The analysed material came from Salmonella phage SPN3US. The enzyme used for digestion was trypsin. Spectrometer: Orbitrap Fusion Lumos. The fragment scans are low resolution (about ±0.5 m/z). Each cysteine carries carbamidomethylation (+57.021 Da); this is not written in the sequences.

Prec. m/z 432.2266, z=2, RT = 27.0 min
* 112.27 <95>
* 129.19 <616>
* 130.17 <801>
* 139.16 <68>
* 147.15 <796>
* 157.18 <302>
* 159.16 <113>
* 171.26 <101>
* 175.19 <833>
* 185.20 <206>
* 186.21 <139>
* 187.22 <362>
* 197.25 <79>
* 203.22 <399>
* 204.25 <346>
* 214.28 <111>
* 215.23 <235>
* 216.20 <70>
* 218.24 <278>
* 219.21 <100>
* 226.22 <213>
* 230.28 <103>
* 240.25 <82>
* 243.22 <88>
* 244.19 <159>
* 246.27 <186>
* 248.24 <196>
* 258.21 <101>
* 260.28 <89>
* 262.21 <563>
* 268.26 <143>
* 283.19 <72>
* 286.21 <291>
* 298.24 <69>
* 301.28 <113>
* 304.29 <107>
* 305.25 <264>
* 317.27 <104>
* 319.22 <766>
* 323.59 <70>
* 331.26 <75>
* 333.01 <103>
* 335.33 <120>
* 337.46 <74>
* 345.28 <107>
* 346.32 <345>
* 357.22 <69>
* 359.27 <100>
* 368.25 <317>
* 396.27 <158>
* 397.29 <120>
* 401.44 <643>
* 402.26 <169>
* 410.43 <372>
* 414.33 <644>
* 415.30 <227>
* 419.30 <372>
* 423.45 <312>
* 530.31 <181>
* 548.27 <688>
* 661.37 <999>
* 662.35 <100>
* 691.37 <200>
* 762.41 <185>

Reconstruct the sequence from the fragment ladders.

Precursor m/z 432.2266 at 2+ works out to 862.439 Da neutral mass.

y series, C-terminal residue first, counted from water plus a proton (19.018):
y1 147.15: +128.13 = K/Q
y3 305.25: +158.10 = a gap that may be A + S, or G + T (this step gives no order)
y4 419.30: +114.05 = N
y5 548.27: +128.97 = E
y6 661.37: +113.10 = L/I
y7 762.41: +101.04 = T
Mass difference, last y ion to MH+: 101.04 = T

Combined: TTLEN(158.10 Da)(K/Q). These steps give only the mass of each gap. I and L are not distinguished.

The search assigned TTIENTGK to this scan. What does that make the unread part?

158.10 = TG (calculated 158.069)
Total: 862.440 Da calculated, 862.439 Da from the precursor.

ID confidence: confident, 99%
Peak assignments: 129.19 y1-H2O | 147.15 y1 | 175.19 a2 | 185.20 b2-H2O | 203.22 b2 | 298.24 b3-H2O | 305.25 y3 | 331.26 y6^2+ | 419.30 y4 | 423.45 precursor-H2O^2+ | 530.31 y5-H2O | 548.27 y5 | 661.37 y6 | 662.35 y6 M+1 | 762.41 y7